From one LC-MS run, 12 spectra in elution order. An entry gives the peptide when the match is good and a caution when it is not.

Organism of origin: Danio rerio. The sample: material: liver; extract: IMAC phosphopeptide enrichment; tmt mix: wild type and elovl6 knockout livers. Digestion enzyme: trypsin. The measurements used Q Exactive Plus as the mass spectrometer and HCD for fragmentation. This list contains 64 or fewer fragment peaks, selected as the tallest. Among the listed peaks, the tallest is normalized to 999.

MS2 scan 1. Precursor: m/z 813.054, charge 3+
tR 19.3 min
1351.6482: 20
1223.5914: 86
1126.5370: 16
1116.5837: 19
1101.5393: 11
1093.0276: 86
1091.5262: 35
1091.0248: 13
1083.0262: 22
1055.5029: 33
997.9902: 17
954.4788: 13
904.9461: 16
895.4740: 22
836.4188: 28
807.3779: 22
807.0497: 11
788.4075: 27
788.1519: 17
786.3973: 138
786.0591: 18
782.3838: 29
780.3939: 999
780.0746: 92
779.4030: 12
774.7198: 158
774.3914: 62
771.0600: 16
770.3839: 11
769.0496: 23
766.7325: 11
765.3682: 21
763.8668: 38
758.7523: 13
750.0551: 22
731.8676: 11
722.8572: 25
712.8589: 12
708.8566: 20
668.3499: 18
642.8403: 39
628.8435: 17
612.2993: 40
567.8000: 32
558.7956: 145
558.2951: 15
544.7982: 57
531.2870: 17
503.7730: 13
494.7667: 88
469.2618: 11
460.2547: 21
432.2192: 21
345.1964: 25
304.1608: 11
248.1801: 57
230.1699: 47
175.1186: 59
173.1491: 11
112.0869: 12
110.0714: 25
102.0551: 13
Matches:
  (tmt)-DK(tmt)C(cam)GS(ph)QPAC(cam)LNHVQER 99%
Chemical formula: C91[13C]8H164N29[15N]2O34PS2; Backbone bonds with an ion: 13 of 15; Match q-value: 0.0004; Residues whose order the peaks leave open: K2-G4
Peaks accounted for:
102.0551	immonium E
110.0714	immonium H
112.0869	immonium R-17
175.1186	y1
230.1699	tag ion
304.1608	y2
345.1964	b1
432.2192	y3
460.2547	b4^2
494.7667	b5-98^2
531.2870	y4
558.7956	b6-98^2
612.2993	y10^2
642.8403	b8-98^2
668.3499	y5
722.8572	b9-98^2
765.3682	y6-17
779.4030	b10-98^2
780.3939	p-98^3
782.3838	y6
807.0497	p-18^3
807.3779	p-17^3
836.4188	b11-98^2
895.4740	y7
904.9461	b12-98^2
954.4788	b13-98^2
997.9902	y15-98^2
1055.5029	y8
1083.0262	b15-98^2
1116.5837	b6-98
1126.5370	y9
1223.5914	y10
1351.6482	y11

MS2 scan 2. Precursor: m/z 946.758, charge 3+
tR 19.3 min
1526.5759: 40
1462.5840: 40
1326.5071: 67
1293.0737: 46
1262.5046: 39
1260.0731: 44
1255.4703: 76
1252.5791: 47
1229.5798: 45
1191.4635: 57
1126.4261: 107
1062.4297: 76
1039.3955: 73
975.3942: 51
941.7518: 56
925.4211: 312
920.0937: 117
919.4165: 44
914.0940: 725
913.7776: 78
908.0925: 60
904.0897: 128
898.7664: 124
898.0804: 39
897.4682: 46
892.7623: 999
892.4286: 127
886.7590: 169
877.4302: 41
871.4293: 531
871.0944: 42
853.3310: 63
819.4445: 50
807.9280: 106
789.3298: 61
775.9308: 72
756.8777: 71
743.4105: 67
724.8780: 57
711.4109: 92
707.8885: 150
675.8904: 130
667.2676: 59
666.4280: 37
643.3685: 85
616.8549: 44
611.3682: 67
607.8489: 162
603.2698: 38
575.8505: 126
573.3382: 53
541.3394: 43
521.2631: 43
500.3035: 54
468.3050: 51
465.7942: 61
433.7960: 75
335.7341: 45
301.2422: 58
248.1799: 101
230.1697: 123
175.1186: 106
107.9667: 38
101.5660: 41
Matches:
  (tmt)-M(ox)K(tmt)PVS(ph)QSAEAESGEGESEM(ox)ER 50%
  (tmt)-M(ox)K(tmt)PVSQS(ph)AEAESGEGESEM(ox)ER 50%
Peaks accounted for, taking the likeliest candidate:
175.1186	y1
230.1697	tag ion
465.7942	b4^2
500.3035	b5-98^2
603.2698	y5-64
607.8489	b7-98^2
643.3685	b8-98^2
667.2676	y5
707.8885	b9-98^2
743.4105	b10-98^2
756.8777	b9^2
789.3298	y7-64
807.9280	b11-98^2
853.3310	y7
914.0940	p-98^3
925.4211	p-64^3
975.3942	y9-64
1039.3955	y9
1062.4297	y10-64
1126.4261	y10
1191.4635	y11-64
1255.4703	y11
1262.5046	y12-64
1326.5071	y12
1462.5840	y14-64
1526.5759	y14

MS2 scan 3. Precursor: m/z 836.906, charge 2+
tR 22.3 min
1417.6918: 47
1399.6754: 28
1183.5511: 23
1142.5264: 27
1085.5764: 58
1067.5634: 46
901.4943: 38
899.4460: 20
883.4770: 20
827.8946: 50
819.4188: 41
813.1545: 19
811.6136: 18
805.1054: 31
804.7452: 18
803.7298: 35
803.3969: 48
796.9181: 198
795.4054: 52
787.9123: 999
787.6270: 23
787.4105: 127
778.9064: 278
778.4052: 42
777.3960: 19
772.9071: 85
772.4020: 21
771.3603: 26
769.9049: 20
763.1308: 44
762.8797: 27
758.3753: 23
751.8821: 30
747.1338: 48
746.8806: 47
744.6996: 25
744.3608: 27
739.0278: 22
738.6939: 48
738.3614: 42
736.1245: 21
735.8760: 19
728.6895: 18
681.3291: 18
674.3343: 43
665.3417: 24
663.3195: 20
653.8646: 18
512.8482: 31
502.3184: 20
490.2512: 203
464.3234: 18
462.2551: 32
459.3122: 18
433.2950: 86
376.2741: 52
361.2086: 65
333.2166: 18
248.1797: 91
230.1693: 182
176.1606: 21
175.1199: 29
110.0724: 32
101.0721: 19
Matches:
  (tmt)-MEPSPQSSS(ph)GK(tmt) 50%
  (tmt)-MEPSPQSS(ph)SGK(tmt) 30%
  (tmt)-MEPSPQS(ph)SSGK(tmt) 20%
Peaks accounted for, taking the likeliest candidate:
101.0721	immonium Q
230.1693	tag ion
333.2166	a1
361.2086	b1
376.2741	y1
433.2950	y2
462.2551	a2
490.2512	b2
502.3184	y3-98
674.3343	b4
787.9123	p-98^2
827.8946	p-18^2
899.4460	b6
901.4943	y7-98
1085.5764	y9-98
1142.5264	b9-98
1183.5511	y9

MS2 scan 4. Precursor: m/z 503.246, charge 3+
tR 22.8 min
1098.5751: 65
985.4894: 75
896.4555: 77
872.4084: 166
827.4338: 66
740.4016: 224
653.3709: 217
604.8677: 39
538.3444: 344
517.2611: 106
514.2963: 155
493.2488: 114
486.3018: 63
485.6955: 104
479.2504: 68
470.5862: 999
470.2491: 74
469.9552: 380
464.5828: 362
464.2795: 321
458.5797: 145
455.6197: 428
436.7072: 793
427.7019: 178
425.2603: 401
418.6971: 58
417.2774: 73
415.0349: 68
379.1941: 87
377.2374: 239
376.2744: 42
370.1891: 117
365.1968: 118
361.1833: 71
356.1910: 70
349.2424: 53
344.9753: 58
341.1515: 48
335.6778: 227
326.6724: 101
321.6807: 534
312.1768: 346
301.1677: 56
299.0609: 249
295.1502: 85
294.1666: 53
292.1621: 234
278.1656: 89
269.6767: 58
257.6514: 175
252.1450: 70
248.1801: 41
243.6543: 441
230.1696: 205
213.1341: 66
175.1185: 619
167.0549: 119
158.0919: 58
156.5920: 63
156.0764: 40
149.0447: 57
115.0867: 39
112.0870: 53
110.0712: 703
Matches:
  (tmt)-FHS(ph)SSDLIHR 98%
Chemical formula: C60[13C]4H100N18[15N]O21P; Backbone bonds with an ion: 9 of 9; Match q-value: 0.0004; Residues whose order the peaks leave open: none
Peaks accounted for:
110.0712	immonium H
112.0870	immonium R-17
156.5920	y2^2
158.0919	y1-17
175.1185	y1
213.1341	y3^2
230.1696	tag ion
257.6514	b2^2
269.6767	y4^2
292.1621	b3-98^2
294.1666	y2-18
295.1502	y2-17
312.1768	y2
335.6778	b4-98^2
341.1515	b3^2
349.2424	a1
377.2374	b1
379.1941	b5-98^2
425.2603	y3
436.7072	b6-98^2
470.5862	p-98^3
485.6955	b6^2
486.3018	a2
493.2488	b7-98^2
514.2963	b2
517.2611	y9-98^2
538.3444	y4
653.3709	y5
740.4016	y6
827.4338	y7
872.4084	b6-98
896.4555	y8-98
985.4894	b7-98
1098.5751	b8-98

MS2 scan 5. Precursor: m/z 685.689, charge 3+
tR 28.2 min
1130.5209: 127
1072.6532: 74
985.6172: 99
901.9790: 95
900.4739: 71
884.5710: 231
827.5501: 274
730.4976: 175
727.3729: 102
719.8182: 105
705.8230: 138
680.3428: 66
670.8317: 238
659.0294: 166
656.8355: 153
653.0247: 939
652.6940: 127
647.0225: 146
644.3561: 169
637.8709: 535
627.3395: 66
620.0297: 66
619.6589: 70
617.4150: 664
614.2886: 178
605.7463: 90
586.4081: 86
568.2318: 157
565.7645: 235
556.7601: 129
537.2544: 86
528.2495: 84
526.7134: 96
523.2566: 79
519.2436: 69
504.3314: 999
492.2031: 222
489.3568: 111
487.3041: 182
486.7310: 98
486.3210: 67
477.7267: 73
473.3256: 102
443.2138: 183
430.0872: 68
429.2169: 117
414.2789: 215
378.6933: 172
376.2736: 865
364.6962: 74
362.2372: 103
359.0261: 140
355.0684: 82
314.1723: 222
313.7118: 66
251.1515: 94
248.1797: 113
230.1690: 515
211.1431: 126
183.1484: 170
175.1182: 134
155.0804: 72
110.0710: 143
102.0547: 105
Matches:
  (tmt)-RDGS(ph)EESTGPLLQK(tmt) 99%
Chemical formula: C78[13C]8H146N21[15N]2O32P; Backbone bonds with an ion: 9 of 13; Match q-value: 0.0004; Residues whose order the peaks leave open: R1-D2, G3-E6
Peaks accounted for:
102.0547	immonium E
155.0804	int(GP)
183.1484	int(PL-28)
211.1431	int(PL)
230.1690	tag ion
251.1515	b2^2
314.1723	b4-98^2
376.2736	y1
378.6933	b5-98^2
414.2789	y5^2
443.2138	b6-98^2
486.3210	y2-18
486.7310	b7-98^2
487.3041	y2-17
492.2031	b6^2
504.3314	y2
526.7134	b7-18^2
537.2544	b8-98^2
565.7645	b9-98^2
605.7463	b9-18^2
614.2886	b10-98^2
617.4150	y3
627.3395	b4-98
653.0247	p-98^3
670.8317	b11-98^2
719.8182	b11^2
727.3729	b12-98^2
730.4976	y4
827.5501	y5
884.5710	y6
985.6172	y7
1072.6532	y8
1130.5209	b9-98

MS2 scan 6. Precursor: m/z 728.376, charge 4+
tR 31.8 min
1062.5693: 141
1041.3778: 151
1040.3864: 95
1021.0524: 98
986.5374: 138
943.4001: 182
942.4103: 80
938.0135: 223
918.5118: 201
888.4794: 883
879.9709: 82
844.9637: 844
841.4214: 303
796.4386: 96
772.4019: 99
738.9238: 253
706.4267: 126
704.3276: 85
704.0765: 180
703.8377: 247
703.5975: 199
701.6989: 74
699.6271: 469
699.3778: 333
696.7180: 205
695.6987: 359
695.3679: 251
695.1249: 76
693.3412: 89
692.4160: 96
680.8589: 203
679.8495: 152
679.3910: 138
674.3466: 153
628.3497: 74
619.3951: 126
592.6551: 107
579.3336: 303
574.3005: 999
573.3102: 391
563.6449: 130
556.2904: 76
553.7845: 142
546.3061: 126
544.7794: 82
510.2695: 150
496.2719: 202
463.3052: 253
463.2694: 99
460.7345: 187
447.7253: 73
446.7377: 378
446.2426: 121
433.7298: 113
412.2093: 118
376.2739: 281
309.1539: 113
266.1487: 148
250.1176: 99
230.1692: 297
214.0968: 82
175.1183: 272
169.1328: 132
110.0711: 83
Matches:
  (tmt)-ESQPTS(ph)PVSPDNK(tmt)SPELPGLHR 98%
Chemical formula: C117[13C]8H203N32[15N]2O43P; Backbone bonds with an ion: 13 of 21; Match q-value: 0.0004; Residues whose order the peaks leave open: E1-S2, P4-T5, N12-S14, P15-E16, P18-H21
Peaks accounted for:
110.0711	immonium H
175.1183	y1
230.1692	tag ion
446.2426	b2
546.3061	a3
556.2904	b3-18
563.6449	y13^3
574.3005	b3
579.3336	y5
592.6551	y14^3
692.4160	y6
738.9238	y11^2
772.4019	b5
796.4386	y12^2
841.4214	b6-98
844.9637	y13^2
879.9709	y14-17^2
888.4794	y14^2
918.5118	y8
938.0135	y15^2
986.5374	y16^2
1021.0524	y17-98^2

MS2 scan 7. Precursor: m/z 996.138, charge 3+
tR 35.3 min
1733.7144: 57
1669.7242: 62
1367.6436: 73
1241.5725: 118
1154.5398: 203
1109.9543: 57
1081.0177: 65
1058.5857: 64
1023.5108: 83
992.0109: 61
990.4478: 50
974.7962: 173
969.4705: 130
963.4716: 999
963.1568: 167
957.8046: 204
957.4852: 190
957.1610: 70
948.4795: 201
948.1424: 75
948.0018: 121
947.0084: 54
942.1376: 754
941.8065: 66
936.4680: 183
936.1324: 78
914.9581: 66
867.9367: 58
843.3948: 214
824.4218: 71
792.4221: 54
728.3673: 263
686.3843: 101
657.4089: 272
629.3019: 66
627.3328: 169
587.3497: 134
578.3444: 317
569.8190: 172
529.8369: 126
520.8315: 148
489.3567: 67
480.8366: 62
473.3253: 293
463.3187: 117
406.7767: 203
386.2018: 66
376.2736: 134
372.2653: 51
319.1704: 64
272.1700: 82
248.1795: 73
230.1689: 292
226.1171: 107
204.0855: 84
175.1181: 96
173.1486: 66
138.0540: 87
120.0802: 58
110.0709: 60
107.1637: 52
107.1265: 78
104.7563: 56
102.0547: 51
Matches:
  (tmt)-RK(tmt)S(ph)IDDSEM(ox)ESPVDDVFYSGR 99%
Chemical formula: C118[13C]8H199N30[15N]2O47PS; Backbone bonds with an ion: 10 of 20; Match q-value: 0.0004; Residues whose order the peaks leave open: R1-K2, S3-D5, S7-E10, P12-D14, F17-Y18, S19-G20
Peaks accounted for:
102.0547	immonium E
120.0802	immonium F
175.1181	y1
230.1689	tag ion
319.1704	y3
372.2653	b2^2
406.7767	b3-98^2
463.3187	b4-98^2
520.8315	b5-98^2
569.8190	b5^2
578.3444	b6-98^2
627.3328	b6^2
629.3019	y5
686.3843	b8-98^2
728.3673	y6
824.4218	b10-98^2
843.3948	y7
867.9367	b11-98^2
963.4716	p-98^3
974.7962	p-64^3
990.4478	p-17^3
1023.5108	b14-98^2
1081.0177	b15-98^2
1154.5398	y10
1241.5725	y11
1669.7242	y15-64
1733.7144	y15

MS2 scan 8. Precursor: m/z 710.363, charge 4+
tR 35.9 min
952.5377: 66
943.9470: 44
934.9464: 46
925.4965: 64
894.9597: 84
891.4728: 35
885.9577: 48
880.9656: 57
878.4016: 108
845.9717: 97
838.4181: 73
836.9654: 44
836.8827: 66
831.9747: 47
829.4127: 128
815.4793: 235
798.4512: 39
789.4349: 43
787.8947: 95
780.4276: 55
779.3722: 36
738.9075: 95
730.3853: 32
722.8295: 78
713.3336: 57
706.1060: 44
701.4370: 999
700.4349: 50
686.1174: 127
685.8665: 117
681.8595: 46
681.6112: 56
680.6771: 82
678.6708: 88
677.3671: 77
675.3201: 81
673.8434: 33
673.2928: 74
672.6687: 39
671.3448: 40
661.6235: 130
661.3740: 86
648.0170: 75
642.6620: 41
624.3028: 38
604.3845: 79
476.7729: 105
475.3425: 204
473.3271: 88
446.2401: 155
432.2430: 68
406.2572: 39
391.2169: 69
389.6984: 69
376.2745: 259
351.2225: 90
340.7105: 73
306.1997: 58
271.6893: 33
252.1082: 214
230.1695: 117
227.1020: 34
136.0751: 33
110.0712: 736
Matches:
  (tmt)-RRS(ph)S(ph)LPSGDVLDTIHNPEVK(tmt) 98%
Chemical formula: C110[13C]8H200N32[15N]2O42P2; Backbone bonds with an ion: 12 of 19; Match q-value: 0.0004; Residues whose order the peaks leave open: R1-R2, S3-L5, P6-D9, T13-I14
Peaks accounted for:
110.0712	immonium H
227.1020	int(PE)
230.1695	tag ion
252.1082	int(HN)
271.6893	b2^2
306.1997	b3-98^2
351.2225	y4^2
376.2745	y1
389.6984	b4-98^2
446.2401	b5-98^2
475.3425	y2
476.7729	y6^2
604.3845	y3
624.3028	b9-98^2
673.2928	b9^2
673.8434	b10-98^2
675.3201	b15^3
685.8665	p-98^4
686.1174	p-98^4 iso1
701.4370	y4
706.1060	p-17^4
713.3336	b16^3
722.8295	b10^2
730.3853	b11-98^2
738.9075	y11-17^2
779.3722	b11^2
787.8947	b12-98^2
798.4512	y5-17
815.4793	y5
836.8827	b12^2
838.4181	b13-98^2
878.4016	b13-18^2
891.4728	b5-98
894.9597	b14-98^2
925.4965	y15^2
934.9464	b14-18^2
943.9470	b14^2
952.5377	y6

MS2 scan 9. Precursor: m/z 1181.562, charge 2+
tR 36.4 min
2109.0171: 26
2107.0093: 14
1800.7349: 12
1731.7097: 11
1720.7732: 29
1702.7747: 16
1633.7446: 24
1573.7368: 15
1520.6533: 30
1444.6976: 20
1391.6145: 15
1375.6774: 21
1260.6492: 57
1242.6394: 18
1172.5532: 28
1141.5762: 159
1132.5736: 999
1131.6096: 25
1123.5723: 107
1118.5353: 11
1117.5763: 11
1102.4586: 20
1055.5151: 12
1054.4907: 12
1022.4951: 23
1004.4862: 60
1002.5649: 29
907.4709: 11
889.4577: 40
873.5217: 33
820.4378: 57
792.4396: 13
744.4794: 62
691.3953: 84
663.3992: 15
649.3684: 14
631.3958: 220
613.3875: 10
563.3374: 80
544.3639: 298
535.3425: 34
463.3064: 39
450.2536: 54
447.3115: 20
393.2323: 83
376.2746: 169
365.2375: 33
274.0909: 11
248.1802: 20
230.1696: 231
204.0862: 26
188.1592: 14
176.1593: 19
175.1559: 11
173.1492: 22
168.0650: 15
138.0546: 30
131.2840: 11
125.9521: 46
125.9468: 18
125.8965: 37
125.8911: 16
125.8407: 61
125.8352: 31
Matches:
  (tmt)-YGLQES(ph)DEEEEISPAK(tmt) 99%
Chemical formula: C93[13C]8H159N20[15N]2O40P; Backbone bonds with an ion: 15 of 15; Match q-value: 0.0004; Residues whose order the peaks leave open: none
Peaks accounted for:
230.1696	tag ion
365.2375	a1
376.2746	y1
393.2323	b1
447.3115	y2
450.2536	b2
535.3425	a3
544.3639	y3
563.3374	b3
613.3875	y4-18
631.3958	y4
663.3992	a4
691.3953	b4
744.4794	y5
792.4396	a5
820.4378	b5
873.5217	y6
889.4577	b6-98
1002.5649	y7
1004.4862	b7-98
1102.4586	b7
1131.6096	y8
1132.5736	p-98^2
1172.5532	p-18^2
1242.6394	y9-18
1260.6492	y9
1375.6774	y10
1391.6145	b10-98
1444.6976	y11-98
1520.6533	b11-98
1573.7368	y12-98
1633.7446	b12-98
1720.7732	b13-98
1731.7097	b12
1800.7349	b13-18

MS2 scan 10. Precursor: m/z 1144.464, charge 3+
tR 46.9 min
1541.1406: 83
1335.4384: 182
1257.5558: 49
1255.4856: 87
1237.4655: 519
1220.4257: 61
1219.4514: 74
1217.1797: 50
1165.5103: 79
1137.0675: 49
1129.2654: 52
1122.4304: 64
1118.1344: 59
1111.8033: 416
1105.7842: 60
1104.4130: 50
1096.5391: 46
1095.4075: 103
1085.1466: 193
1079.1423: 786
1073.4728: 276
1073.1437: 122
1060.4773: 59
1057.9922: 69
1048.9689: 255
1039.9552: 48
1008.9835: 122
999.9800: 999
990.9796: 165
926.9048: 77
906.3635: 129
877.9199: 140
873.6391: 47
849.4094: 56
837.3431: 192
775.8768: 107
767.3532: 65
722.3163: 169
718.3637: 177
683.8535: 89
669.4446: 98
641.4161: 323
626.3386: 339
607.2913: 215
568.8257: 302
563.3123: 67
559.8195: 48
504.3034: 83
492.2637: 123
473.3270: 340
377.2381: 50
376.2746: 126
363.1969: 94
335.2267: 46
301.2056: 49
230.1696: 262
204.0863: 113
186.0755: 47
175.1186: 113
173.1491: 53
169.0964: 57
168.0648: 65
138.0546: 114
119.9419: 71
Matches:
  (tmt)-FDDDDS(ph)SEDPFGFDS(ph)DDESK(tmt)TVTSR 70%
  (tmt)-FDDDDSS(ph)EDPFGFDS(ph)DDESK(tmt)TVTSR 25%
Peaks accounted for, taking the likeliest candidate:
175.1186	y1
230.1696	tag ion
363.1969	y3
377.2381	b1
492.2637	b2
504.3034	y7^2
559.8195	y8-18^2
563.3123	y5
568.8257	y8^2
607.2913	b3
626.3386	y9^2
683.8535	y10^2
718.3637	y11-98^2
722.3163	b4
767.3532	y11^2
775.8768	y12-98^2
837.3431	b5
849.4094	y13-98^2
877.9199	y14-98^2
906.3635	b6-98
926.9048	y14^2
999.9800	y16-98^2
1039.9552	y16-18^2
1048.9689	y16^2
1111.8033	p-98^3
1122.4304	b8-98
1220.4257	b8
1237.4655	b9-98
1335.4384	b9

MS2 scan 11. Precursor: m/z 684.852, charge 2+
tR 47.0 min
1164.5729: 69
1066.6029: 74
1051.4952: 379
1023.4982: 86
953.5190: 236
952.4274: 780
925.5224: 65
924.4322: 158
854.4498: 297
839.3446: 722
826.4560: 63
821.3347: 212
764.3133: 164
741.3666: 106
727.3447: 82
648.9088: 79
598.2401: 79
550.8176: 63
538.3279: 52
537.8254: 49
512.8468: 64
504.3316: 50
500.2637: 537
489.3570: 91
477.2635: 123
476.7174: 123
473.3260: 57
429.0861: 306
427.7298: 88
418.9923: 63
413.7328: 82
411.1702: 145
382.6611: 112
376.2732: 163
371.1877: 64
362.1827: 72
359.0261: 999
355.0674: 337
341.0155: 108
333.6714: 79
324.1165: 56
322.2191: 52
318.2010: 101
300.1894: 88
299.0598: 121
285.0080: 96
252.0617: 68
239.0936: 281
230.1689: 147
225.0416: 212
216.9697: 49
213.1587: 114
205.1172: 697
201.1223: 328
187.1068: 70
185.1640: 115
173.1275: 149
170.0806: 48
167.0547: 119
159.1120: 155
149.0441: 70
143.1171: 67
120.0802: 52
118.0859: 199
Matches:
  (tmt)-SNS(ph)PSGLVLSV 95%
Chemical formula: C53[13C]4H99N13[15N]O22P; Backbone bonds with an ion: 6 of 10; Residues whose order the peaks leave open: S1-S3, P4-G6
Peaks accounted for:
118.0859	y1
173.1275	int(LS-28)
185.1640	int(LV-28)
187.1068	y2-18
201.1223	int(LS)
205.1172	y2
213.1587	int(LV)
230.1689	tag ion
300.1894	y3-18
318.2010	y3
500.2637	b3-98
598.2401	b3
741.3666	b6-98
764.3133	b5-18
821.3347	b6-18
839.3446	b6
854.4498	b7-98
924.4322	a7
952.4274	b7
953.5190	b8-98
1023.4982	a8
1051.4952	b8
1066.6029	b9-98
1164.5729	b9

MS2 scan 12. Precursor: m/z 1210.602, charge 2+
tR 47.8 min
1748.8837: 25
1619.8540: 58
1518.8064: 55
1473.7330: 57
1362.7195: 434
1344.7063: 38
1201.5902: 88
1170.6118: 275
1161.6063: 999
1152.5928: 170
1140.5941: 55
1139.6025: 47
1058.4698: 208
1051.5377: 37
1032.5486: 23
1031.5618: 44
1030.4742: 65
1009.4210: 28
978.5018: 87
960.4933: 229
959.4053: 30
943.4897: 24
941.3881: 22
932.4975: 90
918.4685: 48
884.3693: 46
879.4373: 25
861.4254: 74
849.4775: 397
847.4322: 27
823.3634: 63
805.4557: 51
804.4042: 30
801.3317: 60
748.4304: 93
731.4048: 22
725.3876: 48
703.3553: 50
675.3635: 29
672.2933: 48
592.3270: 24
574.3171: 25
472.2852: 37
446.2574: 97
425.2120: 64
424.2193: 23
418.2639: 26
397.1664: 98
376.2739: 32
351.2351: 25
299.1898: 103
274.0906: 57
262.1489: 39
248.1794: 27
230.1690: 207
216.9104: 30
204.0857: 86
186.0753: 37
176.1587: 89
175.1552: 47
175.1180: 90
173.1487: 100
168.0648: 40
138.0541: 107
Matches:
  (tmt)-S(ph)FQETGVPITSDTPLLYSR 99%
Chemical formula: C102[13C]4H168N24[15N]O37P; Backbone bonds with an ion: 13 of 18; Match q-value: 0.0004; Residues whose order the peaks leave open: F2-Q3, P8-I9, S11-D12, P14-L16
Peaks accounted for:
175.1180	y1
230.1690	tag ion
262.1489	y2
397.1664	b1
425.2120	y3
446.2574	b2-98
574.3171	b3-98
672.2933	b3
703.3553	b4-98
748.4304	y6
801.3317	b4
804.4042	b5-98
849.4775	y7
861.4254	b6-98
884.3693	b5-18
941.3881	b6-18
959.4053	b6
960.4933	b7-98
1030.4742	a7
1051.5377	y9
1058.4698	b7
1152.5928	y10
1161.6063	p-98^2
1201.5902	p-18^2
1344.7063	y12-18
1362.7195	y12
1473.7330	b12-98
1518.8064	y14
1619.8540	y15
1748.8837	y16